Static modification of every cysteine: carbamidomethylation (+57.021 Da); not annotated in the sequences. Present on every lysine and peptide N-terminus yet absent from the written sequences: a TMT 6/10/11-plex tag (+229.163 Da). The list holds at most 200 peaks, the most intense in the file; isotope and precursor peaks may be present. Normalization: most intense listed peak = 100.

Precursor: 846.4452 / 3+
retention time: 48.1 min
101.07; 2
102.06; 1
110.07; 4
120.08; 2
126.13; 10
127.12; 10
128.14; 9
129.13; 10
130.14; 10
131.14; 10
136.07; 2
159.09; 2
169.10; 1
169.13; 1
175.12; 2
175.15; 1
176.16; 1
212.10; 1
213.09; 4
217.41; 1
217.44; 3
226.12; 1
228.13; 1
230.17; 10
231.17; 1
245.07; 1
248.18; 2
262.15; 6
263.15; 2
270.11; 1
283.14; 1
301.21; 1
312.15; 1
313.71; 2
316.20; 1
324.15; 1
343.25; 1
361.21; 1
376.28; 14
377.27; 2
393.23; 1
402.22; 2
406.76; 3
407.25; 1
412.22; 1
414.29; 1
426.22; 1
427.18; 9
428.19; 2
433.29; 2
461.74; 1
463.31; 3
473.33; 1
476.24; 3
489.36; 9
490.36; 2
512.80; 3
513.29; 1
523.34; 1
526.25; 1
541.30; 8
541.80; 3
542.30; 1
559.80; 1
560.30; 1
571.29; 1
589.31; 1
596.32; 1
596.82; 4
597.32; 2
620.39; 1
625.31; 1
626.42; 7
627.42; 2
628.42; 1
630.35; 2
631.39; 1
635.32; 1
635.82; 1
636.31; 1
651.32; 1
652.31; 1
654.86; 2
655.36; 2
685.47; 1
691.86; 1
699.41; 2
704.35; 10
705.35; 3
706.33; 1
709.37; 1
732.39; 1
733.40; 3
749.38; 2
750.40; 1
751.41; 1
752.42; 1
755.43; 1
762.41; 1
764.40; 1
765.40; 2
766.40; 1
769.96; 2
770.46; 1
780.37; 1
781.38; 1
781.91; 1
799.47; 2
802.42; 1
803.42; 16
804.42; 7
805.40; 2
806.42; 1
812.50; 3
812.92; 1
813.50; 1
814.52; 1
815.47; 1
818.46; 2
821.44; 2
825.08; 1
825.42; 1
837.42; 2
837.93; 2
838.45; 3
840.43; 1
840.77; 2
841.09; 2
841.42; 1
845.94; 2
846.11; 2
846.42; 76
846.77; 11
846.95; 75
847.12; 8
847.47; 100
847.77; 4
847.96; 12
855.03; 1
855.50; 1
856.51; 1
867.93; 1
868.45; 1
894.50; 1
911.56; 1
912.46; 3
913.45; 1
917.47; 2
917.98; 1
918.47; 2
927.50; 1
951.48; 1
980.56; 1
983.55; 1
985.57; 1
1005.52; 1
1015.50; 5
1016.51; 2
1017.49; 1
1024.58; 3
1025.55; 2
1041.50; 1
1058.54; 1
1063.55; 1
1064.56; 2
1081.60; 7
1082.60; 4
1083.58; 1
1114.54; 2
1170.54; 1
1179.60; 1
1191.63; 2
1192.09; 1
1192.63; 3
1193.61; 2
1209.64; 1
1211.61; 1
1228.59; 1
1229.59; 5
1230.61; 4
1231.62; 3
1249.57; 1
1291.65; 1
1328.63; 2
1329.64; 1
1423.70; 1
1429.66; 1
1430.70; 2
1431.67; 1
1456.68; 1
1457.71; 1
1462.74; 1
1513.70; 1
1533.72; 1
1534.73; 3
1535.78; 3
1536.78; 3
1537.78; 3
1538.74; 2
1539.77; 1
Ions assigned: 376.28 = y1 +K | 489.36 = y2 +L | 626.42 = y3 +H | 313.71 = y3^2 | 812.50 = y4 +W | 406.76 = y4^2 | 1024.58 = y6 +PD | 512.80 = y6^2 | 1081.60 = y7 +G | 541.30 = y7^2 | 361.21 = b1 +M | 476.24 = b2 +D | 704.35 = b4 +ID | 803.42 = b5 +V | 1015.50 = b7 +PD | 1229.59 = b9 +VD | 1192.63 = y8-NH3 | 596.82 = y8-NH3^2 | 840.43 = precursor-H2O^3 | 840.77 = precursor-NH3^3 | 213.09 = internal PD | 228.13 = internal VQ | 270.11 = internal GPD | 283.14 = internal QGP | 312.15 = internal DVP | 324.15 = internal WH | 427.18 = internal DVPD | 526.25 = internal PDVDV | 101.07 = immonium Q | 110.07 = immonium H | 159.09 = immonium W | 230.17 = tag ion | 126.13 = reporter ion | 127.12 = reporter ion | 128.14 = reporter ion | 129.13 = reporter ion | 130.14 = reporter ion | 131.14 = reporter ion | 231.17 = tag ion 13C | 428.19 = internal DVPD 13C | 541.80 = y7^2 13C | 597.32 = y8-NH3^2 13C | 627.42 = y3 13C | 705.35 = b4 13C | 804.42 = b5 13C | 813.50 = y4 13C | 1082.60 = y7 13C
Leading candidate: MDIDVPDVDVQGPDWHLK 99%
Chemical formula: C108[13C]8H179N25[15N]2O34S | Share of listed intensity explained: 32% | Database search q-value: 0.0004 | Protein match: AHNAK nucleoprotein (Ahnak, A0ABK0LFP9) | Taxon: Rattus norvegicus | Order not shown by the fragments: I3-D4, P6-D7, V8-D9, V10-Q11, P13-D14

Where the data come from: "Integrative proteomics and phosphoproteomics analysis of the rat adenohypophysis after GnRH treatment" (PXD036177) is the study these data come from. This sample is of Rattus norvegicus origin. Sample details: material: adenohypophysis; multiplexed conditions: negative control and GnRH (gonadorelin) treated. Cleaved with trypsin. The spectra come from Q Exactive HF, and fragmentation was by HCD.